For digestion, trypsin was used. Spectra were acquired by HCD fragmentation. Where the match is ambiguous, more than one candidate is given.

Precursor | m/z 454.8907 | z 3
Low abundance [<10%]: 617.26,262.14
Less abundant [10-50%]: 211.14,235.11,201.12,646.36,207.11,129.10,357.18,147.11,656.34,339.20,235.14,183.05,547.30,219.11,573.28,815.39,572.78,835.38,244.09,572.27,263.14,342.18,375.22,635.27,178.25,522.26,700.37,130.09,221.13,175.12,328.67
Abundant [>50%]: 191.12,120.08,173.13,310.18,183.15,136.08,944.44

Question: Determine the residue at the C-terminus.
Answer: Lysine, symbol K.

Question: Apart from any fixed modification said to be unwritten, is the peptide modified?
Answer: No, there is none to report.

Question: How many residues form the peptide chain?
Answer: It has 11 residues.

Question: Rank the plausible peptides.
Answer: AFTVEDKFDYK
Match confidence: 0.99

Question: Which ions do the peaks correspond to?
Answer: 147.11 y1, 310.18 y2, 572.27 y4, 700.37 y5, 815.39 y6, 944.44 y7, 522.26 y8++, 572.78 y9++, 219.11 b2, 129.10 y1-H2O, 130.09 y1-NH3, 342.18 y5-NH3++, 191.12 a2, 173.13 internal TV-CO, 201.12 internal TV, 120.08 imm. F, 136.08 imm. Y, 573.28 y9++ isotope

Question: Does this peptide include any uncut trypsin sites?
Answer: Missed cleavage count: 1; located after K7.